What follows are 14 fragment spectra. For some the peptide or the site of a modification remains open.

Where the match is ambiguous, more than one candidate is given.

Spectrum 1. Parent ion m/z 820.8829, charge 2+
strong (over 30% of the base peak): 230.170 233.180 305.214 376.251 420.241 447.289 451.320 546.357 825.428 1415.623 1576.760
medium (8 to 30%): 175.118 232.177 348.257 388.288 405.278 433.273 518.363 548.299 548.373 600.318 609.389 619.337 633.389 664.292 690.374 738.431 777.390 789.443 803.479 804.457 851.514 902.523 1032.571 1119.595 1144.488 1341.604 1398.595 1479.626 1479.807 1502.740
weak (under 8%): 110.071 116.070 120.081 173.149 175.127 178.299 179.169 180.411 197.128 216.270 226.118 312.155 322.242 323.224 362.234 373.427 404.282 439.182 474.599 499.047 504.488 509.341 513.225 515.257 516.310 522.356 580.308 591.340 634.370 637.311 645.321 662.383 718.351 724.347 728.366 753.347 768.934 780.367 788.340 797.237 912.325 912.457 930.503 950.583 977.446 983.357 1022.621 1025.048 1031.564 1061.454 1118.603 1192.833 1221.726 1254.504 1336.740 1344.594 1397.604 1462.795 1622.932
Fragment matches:
tag ion	305.214
a1	405.278
b1	433.273
y1	451.320
b2-CH4SO	516.310
b2	580.308
y2	600.318
y4	825.428
y5	912.457
b6-CH4SO	977.446
y6	1061.454
y7-CH4SO	1144.488
Proposed peptide: [+304.2071]-QM[+15.9949]C[+45.9877]SPQC[+45.9877]K[+304.2071], 90%
Protein: Prostate and testis expressed protein 4 (Pate4, Q09098)
Neutral mass: 1639.751 Da

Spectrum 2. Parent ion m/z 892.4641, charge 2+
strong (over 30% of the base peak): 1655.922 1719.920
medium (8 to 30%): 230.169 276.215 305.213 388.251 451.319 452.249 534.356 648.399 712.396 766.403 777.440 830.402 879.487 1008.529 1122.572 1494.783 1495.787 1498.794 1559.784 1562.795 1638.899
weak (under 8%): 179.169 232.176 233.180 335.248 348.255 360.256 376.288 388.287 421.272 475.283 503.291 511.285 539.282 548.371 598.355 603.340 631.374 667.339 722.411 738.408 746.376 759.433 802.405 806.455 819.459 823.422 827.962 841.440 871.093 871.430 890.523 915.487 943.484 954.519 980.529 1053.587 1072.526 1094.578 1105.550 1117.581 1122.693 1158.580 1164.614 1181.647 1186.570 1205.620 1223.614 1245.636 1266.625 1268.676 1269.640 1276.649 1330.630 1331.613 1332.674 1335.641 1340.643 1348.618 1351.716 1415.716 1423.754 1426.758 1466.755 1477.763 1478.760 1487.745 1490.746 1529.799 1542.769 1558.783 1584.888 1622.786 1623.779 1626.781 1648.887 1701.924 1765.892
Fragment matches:
tag ion	305.213
y1	451.319
b1	452.249
b2-CH4SO	475.283
a2	511.285
y2-CH4SO	534.356
b2	539.282
y2	598.355
b3-CH4SO	603.340
y3-CH4SO	648.399
b3	667.339
y3	712.396
b4-CH4SO	766.403
y4-CH4SO	777.440
a4	802.405
y4-H2O	823.422
b4	830.402
y4	841.440
b5-CH4SO	879.487
y5-CH4SO	890.523
a5	915.487
b5	943.484
y5	954.519
b6-CH4SO	1008.529
y6-CH4SO	1053.587
b6	1072.526
y6	1117.581
b7-CH4SO	1122.572
a7	1158.580
y7-CH4SO	1181.647
b7	1186.570
y7	1245.636
y8-CH4SO	1268.676
y8	1332.674
Proposed peptide: [TMTpro]-M[Oxidation]SQYLENM[Oxidation]K[TMTpro], 90%
Modifications: a TMTpro tag on the N-terminus, oxidation on M1, oxidation on M8 and a TMTpro tag on K9
Calculated mass: 1782.9141 Da
Precursor error: -0.3 ppm
Matched intensity: 34%
Protein: NADH-cytochrome b5 reductase 3 (Cyb5r3, Q9DCN2)
Neutral mass: 1782.914 Da
Order not fixed by the main ion series: none

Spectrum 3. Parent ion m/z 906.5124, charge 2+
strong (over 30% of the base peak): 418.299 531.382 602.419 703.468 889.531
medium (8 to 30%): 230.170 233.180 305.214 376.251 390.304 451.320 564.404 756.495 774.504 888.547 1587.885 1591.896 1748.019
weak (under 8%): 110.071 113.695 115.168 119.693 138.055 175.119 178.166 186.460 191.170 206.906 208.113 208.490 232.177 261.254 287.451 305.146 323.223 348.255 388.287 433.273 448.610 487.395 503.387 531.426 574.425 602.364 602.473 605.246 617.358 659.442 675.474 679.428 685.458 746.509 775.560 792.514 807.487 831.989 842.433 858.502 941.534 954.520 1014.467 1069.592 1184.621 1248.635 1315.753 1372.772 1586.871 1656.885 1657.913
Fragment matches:
tag ion	305.214
a1	348.255
b1	376.251
b2	433.273
y1	451.320
y2	564.404
b4	617.358
y3	679.428
y4	807.487
b6	858.502
b7-CH4SO	941.534
y5	954.520
b8-CH4SO	1069.592
b9-CH4SO	1184.621
y9-CH4SO	1315.753
y10-CH4SO	1372.772
Proposed peptide: [TMTpro]-AGPSLQM[Oxidation]QDLK[TMTpro], 90%
Modifications: a TMTpro tag on the N-terminus, oxidation on M7 and a TMTpro tag on K11
Calculated mass: 1811.0108 Da
Precursor error: -0.3 ppm
Matched intensity: 17%
Protein: Pre-mRNA cleavage complex 2 protein Pcf11 (Pcf11, G3X9Z4)
Neutral mass: 1811.010 Da
Order not fixed by the main ion series: P3-S4, L5-Q6

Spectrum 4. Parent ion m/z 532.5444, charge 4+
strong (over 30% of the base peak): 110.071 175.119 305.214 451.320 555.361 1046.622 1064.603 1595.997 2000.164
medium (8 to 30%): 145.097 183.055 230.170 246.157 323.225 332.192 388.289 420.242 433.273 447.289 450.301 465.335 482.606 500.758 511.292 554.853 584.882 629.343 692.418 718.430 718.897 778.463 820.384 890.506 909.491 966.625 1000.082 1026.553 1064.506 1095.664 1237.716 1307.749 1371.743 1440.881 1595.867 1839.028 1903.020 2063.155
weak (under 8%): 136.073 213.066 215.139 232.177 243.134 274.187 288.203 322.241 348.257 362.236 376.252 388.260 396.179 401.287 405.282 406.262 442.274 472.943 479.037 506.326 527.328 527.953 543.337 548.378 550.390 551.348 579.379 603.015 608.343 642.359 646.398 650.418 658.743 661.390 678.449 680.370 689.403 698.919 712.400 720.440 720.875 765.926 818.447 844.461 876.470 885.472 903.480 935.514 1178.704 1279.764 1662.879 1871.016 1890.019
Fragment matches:
imm(H)	110.071
y1	175.119
y2	288.203
tag ion	305.214
y3	401.287
b1	406.262
a2	506.326
y5-CH4SO	555.361
y6-CH4SO	692.418
b3	966.625
b4	1095.664
b5-CH4SO	1178.704
b6-CH4SO	1307.749
b6	1371.743
b9-CH4SO	1662.879
Proposed peptide: [TMTpro]-TQK[TMTpro]EM[Oxidation]EHAM[Oxidation]LIR, 90%
Modifications: a TMTpro tag on the N-terminus, a TMTpro tag on K3, oxidation on M5 and oxidation on M9
Calculated mass: 2126.1473 Da
Precursor error: +0.5 ppm
Matched intensity: 20%
Protein: Serine/threonine-protein kinase TAO3 (Taok3, Q8BYC6)
Neutral mass: 2126.148 Da
Order not fixed by the main ion series: Q2-K3, M5-E6, H7-M9

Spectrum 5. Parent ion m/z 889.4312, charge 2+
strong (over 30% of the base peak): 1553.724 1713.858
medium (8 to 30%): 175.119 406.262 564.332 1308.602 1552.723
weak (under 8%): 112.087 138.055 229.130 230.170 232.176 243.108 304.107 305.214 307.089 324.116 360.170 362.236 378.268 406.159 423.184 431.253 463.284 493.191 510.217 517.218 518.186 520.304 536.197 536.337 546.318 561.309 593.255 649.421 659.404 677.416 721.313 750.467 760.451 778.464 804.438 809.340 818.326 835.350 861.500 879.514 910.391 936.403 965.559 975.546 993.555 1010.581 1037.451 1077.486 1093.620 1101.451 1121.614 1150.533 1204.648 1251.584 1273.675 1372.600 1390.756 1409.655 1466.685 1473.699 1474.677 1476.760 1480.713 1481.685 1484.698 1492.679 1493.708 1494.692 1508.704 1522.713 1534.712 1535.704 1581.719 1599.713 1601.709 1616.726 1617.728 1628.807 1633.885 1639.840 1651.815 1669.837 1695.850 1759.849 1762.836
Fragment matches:
imm(R-NH3)	112.087
y1	175.119
tag ion	305.214
y2-NH3	307.089
y2	324.116
a1	378.268
y3-NH3	406.159
b1	406.262
y3	423.184
b2	463.284
y4-NH3	493.191
y4	510.217
a3	536.337
b3-H2O	546.318
b3	564.332
y5-CH4SO	593.255
a4	649.421
b4-H2O	659.404
b4	677.416
y6-CH4SO	721.313
a5	750.467
b5-H2O	760.451
b5	778.464
b6-H2O	861.500
b6	879.514
y8-CH4SO	936.403
a7	965.559
b7-H2O	975.546
b7	993.555
y9-CH4SO	1037.451
a8	1093.620
y9	1101.451
b8	1121.614
y10-CH4SO	1150.533
b9-CH4SO	1204.648
y11-CH4SO	1251.584
y12-CH4SO	1308.602
y12	1372.600
b11-CH4SO	1390.756
Proposed peptide: [+304.2071]-TGTLTTNQM[+15.9949]SVC[+45.9877]R, 90%
Neutral mass: 1776.848 Da

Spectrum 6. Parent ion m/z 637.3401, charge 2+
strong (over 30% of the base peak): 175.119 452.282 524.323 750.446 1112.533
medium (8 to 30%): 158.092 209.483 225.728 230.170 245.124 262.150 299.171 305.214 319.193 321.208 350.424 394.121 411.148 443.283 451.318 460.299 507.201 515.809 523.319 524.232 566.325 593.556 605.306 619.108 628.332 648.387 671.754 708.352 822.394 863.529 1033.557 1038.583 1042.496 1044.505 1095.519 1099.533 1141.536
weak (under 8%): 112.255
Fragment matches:
y1-NH3	158.092
y1	175.119
y2-NH3	245.124
y2	262.150
int(NAI)	299.171
tag ion	305.214
y3-NH3	394.121
y3	411.148
b1	452.282
y4-NH3	507.201
y4	524.232
b2	566.325
precursor-H2O^2	628.332
y6	708.352
b4	750.446
y7	822.394
b5	863.529
Proposed peptide: [+304.2071]-FNAILC[+45.9877]SR, 90%
Protein: Annexin A11 (Anxa11, P97384)
Neutral mass: 1272.666 Da

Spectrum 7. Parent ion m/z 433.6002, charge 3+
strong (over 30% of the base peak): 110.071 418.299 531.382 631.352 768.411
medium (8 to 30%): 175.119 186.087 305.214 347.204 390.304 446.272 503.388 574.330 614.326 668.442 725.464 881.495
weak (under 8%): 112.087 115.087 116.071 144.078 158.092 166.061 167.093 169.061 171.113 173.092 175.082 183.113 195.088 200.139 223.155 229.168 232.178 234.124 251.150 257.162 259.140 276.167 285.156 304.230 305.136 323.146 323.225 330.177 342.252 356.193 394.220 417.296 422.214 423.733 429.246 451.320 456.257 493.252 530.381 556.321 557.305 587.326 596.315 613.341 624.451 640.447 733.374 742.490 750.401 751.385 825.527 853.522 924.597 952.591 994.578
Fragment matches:
imm(H)	110.071
imm(R-NH3)	112.087
y1-NH3	158.092
int(HG-CO)	167.093
y1	175.119
int(NA)	186.087
int(HG)	195.088
int(LH-CO)	223.155
int(LH)	251.150
y2-NH3	259.140
y2	276.167
tag ion	305.214
int(GNAL)	356.193
a1	390.304
b1	418.299
int(LHGN)	422.214
a2	503.388
b2	531.382
y5-H2O	556.321
y5-NH3	557.305
y5	574.330
y6-H2O	613.341
y6-NH3	614.326
y6	631.352
a3	640.447
b3	668.442
b4	725.464
y7-H2O	750.401
y7-NH3	751.385
y7	768.411
y8	881.495
Proposed peptide: [TMTpro]-LLHGNALTR, 70% or [TMTpro]-LLHGNLATR, 25%
These differ by one swap of neighbours.
Neutral mass: 1297.779 Da

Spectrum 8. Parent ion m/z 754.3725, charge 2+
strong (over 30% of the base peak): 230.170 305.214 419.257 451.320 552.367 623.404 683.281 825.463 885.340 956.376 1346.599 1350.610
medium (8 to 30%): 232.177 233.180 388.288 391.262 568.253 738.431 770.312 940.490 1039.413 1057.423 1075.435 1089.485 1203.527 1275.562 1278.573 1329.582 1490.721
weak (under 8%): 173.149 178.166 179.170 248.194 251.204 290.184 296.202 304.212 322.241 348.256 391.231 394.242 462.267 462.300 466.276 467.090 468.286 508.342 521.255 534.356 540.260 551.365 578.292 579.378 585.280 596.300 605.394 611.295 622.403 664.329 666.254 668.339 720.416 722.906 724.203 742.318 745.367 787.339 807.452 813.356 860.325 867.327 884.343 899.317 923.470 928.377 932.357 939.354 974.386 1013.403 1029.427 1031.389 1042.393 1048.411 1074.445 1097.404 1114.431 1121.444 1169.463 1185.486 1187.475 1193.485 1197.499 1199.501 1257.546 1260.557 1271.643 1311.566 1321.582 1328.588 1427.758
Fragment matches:
tag ion	305.214
a1	391.262
b1	419.257
y1	451.320
int(C[+45.9877]DSD)	467.090
y2-H2O	534.356
a2	540.260
y2	552.367
b2	568.253
y3-H2O	605.394
y3	623.404
b3-NH3	666.254
b3	683.281
y4-H2O	720.416
y4	738.431
a4	742.318
precursor-H2O^2	745.367
b4	770.312
y5-H2O	807.452
y5	825.463
b5-H2O	867.327
b5	885.340
y6-NH3	923.470
a6	928.377
b6-NH3	939.354
y6	940.490
b6	956.376
a7	1029.427
b7-H2O	1039.413
b7	1057.423
y7	1089.485
Proposed peptide: [+304.2071]-NC[+45.9877]DSDATK[+304.2071], 90%
Protein: Tryptophan--tRNA ligase, cytoplasmic (Wars1, P32921)
Neutral mass: 1506.730 Da

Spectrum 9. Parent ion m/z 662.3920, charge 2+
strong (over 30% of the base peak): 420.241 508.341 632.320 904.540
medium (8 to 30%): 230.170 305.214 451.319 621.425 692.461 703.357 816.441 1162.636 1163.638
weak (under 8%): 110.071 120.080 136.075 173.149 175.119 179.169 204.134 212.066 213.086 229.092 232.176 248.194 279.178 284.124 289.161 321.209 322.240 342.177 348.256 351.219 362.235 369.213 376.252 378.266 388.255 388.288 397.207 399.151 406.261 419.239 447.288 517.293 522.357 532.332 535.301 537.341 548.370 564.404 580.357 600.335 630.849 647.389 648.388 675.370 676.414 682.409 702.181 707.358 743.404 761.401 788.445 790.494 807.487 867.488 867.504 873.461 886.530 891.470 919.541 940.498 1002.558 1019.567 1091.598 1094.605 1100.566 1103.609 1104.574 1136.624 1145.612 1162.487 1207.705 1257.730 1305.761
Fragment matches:
int(PD)	213.086
int(PDA)	284.124
tag ion	305.214
int(PDAI)	397.207
b1	420.241
y1	451.319
y2	508.341
b2	517.293
y3	621.425
b3	632.320
y4	692.461
b4	703.357
a5	788.445
y5	807.487
b5	816.441
b6	873.461
y6-H2O	886.530
y6	904.540
Proposed peptide: [TMTpro]-DPDAIGK[TMTpro], 99%
Modifications: a TMTpro tag on the N-terminus and a TMTpro tag on K7
Calculated mass: 1322.7691 Da
Precursor error: +0.3 ppm
Matched intensity: 66%
Protein: Caspase-6 (Casp6, O08738)
Neutral mass: 1322.769 Da
Order not fixed by the main ion series: none

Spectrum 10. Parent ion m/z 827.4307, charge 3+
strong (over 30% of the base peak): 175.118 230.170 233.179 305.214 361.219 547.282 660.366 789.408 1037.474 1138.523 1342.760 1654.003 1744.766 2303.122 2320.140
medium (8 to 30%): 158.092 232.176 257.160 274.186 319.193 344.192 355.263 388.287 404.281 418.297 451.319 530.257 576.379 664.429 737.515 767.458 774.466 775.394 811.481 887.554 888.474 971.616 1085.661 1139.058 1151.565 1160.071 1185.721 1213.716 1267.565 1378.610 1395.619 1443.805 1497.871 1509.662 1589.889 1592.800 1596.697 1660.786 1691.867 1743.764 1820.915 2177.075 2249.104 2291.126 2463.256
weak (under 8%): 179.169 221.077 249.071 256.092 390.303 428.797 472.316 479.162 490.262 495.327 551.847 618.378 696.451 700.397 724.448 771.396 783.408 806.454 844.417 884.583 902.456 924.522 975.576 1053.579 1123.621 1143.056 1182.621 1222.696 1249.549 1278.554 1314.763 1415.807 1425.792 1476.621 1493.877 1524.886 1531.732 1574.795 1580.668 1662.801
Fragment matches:
y1-NH3	158.092
y1	175.118
int(C[+45.9877]V-CO)	221.077
int(C[+45.9877]V)	249.071
y2-NH3	257.160
y2	274.186
tag ion	305.214
y3-NH3	344.192
y3	361.219
int(ETC[+45.9877]V)	479.162
y4	490.262
y5-NH3	530.257
y5	547.282
y6	660.366
b1	737.515
y7-H2O	771.396
y7	789.408
b2	884.583
y8	888.474
b3	971.616
y9	1037.474
b4	1085.661
y10	1138.523
a5	1185.721
b5	1213.716
y11-H2O	1249.549
y11	1267.565
a6	1314.763
b6	1342.760
y12	1395.619
a7	1415.807
b7-H2O	1425.792
b7	1443.805
y13	1509.662
b8-H2O	1574.795
b8	1592.800
y14	1596.697
b9	1691.867
y15	1743.764
b10	1820.915
Proposed peptide: [+304.2071]-K[+304.2071]FSNQETC[+45.9877]VEIGESVR, 90%
Neutral mass: 2479.270 Da

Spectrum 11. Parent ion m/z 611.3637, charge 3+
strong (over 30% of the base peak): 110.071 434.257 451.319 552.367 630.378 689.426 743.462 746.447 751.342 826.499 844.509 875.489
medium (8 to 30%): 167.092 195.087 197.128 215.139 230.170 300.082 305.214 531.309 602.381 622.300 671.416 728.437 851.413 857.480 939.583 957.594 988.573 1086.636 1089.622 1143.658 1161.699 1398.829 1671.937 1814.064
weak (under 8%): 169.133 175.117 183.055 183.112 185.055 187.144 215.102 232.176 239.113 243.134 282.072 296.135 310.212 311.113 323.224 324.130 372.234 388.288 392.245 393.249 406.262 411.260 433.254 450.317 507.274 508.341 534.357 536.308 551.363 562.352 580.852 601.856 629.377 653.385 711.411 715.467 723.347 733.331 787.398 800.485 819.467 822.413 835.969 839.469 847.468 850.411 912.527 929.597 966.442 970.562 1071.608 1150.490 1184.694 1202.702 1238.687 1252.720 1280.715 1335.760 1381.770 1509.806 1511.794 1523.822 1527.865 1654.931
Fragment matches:
imm(H)	110.071
int(GH-CO)	167.092
int(PV-CO)	169.133
int(IT-CO)	187.144
int(GH)	195.087
int(PV)	197.128
int(IT)	215.139
int(HT)	239.113
int(LE)	243.134
int(GHT)	296.135
tag ion	305.214
int(PVI)	310.212
int(EGH)	324.130
a1	406.262
int(PVIT)	411.260
b1	434.257
y1	451.319
b2	531.309
y2-H2O	534.357
y7-H2O^2	536.308
y2	552.367
y8^2	601.856
a3	602.381
b3	630.378
int(PVITLE)	653.385
y3-H2O	671.416
y3	689.426
a4	715.467
y4-H2O	728.437
b4	743.462
y4	746.447
b5-H2O	826.499
b5	844.509
y5-H2O	857.480
y5	875.489
a6	929.597
b6-H2O	939.583
b6	957.594
y6-H2O	970.562
y6	988.573
y7-H2O	1071.608
b7	1086.636
y7	1089.622
b8	1143.658
y8-H2O	1184.694
y8	1202.702
a9	1252.720
b9	1280.715
b10	1381.770
y10	1398.829
Proposed peptide: [TMTpro]-EPVITLEGHTK[TMTpro], 99%
Modifications: a TMTpro tag on the N-terminus and a TMTpro tag on K11
Calculated mass: 1831.0700 Da
Precursor error: -0.4 ppm
Matched intensity: 74%
Protein: Coronin-1A (Coro1a, O89053)
Neutral mass: 1831.069 Da
Order not fixed by the main ion series: none

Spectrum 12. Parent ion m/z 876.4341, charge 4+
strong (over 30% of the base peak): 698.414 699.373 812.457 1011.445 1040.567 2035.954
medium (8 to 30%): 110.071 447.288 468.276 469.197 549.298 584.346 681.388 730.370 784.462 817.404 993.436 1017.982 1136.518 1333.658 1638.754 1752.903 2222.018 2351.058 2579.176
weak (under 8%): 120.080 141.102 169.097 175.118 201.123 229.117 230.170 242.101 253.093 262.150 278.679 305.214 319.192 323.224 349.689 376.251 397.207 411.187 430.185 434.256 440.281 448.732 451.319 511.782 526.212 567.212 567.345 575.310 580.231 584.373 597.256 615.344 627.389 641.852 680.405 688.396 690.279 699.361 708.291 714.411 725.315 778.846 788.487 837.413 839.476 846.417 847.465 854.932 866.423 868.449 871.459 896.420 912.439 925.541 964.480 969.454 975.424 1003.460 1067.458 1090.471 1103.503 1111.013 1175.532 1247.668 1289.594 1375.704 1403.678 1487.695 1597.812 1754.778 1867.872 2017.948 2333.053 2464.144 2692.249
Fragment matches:
imm(H)	110.071
int(PA-CO)	141.102
int(PA)	169.097
y1	175.118
int(SI)	201.123
int(DL)	229.117
int(HD)	253.093
y2	262.150
tag ion	305.214
b1	376.251
int(PALD)	397.207
b2	447.288
b7-H2O^2	511.782
y5	549.298
b3	584.346
b9^2	641.852
b4	699.373
a5	784.462
b5	812.457
y8	866.423
b6	925.541
y17^2	969.454
y18^2	1017.982
b7	1040.567
y20^2	1111.013
y21^2	1175.532
y23^2	1289.594
y12	1333.658
y14	1638.754
y21-NH3	2333.053
Proposed peptide: [+304.2071]-AAHDLLDIEGEPALDC[+45.9877]RPIQETTDSISSR, 90%
Protein: Microtubule-actin cross-linking factor 1, isoforms 1/2/3/4 (Macf1, Q9QXZ0)
Neutral mass: 3501.707 Da

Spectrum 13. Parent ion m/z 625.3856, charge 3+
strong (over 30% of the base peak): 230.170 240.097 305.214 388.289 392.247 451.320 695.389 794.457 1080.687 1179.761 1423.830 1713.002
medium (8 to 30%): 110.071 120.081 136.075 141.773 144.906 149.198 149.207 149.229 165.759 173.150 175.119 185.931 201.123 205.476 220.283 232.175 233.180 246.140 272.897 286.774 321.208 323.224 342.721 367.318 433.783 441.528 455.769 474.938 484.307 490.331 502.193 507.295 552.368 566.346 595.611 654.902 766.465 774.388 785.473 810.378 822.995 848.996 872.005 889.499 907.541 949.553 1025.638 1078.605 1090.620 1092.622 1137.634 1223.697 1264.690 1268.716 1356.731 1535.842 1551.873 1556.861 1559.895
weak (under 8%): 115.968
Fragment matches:
tag ion	305.214
b2^2	433.783
y1	451.320
b3^2	484.307
y2	566.346
b6^2	654.902
y3	695.389
y4	794.457
y5	907.541
b4	1080.687
y7	1137.634
b5	1179.761
b7	1423.830
Proposed peptide: [TMTpro]-K[TMTpro]ETLVEDK[TMTpro], 99%
Modifications: a TMTpro tag on the N-terminus, a TMTpro tag on K1 and a TMTpro tag on K8
Calculated mass: 1873.1342 Da
Precursor error: +0.4 ppm
Matched intensity: 31%
Protein: Dystrophin (Dmd, P11531)
Neutral mass: 1873.135 Da
Order not fixed by the main ion series: none

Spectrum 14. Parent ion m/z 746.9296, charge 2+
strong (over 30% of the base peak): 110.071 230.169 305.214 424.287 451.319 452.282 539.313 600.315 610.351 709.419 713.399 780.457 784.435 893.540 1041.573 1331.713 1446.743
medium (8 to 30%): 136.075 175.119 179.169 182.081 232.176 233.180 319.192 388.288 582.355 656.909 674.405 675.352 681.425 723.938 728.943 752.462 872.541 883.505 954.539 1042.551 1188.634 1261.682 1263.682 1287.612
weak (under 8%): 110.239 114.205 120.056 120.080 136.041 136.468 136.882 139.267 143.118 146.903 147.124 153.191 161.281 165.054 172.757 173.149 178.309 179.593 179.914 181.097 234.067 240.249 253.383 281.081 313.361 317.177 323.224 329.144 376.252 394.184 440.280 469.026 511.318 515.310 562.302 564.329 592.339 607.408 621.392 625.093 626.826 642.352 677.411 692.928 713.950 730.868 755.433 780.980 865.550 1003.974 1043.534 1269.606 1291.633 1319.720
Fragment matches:
imm(F)	120.080
tag ion	305.214
a1	424.287
y1	451.319
b1	452.282
a2	511.318
b2	539.313
a3	582.355
b3-H2O	592.339
y2	600.315
b3	610.351
a4	681.425
b4	709.419
y3	713.399
a5	752.462
b5	780.457
y4	784.435
a6	865.550
y5	883.505
b6	893.540
y6	954.539
y7	1041.573
Proposed peptide: [+304.2071]-FSAVALC[+45.9877]K[+304.2071], 90%
Protein: Ubiquitin carboxyl-terminal hydrolase isozyme L1 (Uchl1, Q9R0P9)
Neutral mass: 1491.845 Da

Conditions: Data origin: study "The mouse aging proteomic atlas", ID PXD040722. The material is from Mus musculus. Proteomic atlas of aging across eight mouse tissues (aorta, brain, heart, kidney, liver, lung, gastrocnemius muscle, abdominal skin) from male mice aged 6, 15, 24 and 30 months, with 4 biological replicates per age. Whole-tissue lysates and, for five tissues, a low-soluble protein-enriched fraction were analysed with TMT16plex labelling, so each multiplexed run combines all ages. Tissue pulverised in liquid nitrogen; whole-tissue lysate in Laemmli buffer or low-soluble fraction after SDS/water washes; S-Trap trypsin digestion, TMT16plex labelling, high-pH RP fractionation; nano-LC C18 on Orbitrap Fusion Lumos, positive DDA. Digestion of the proteins employed trypsin. The mass spectrometer was Orbitrap Fusion Lumos.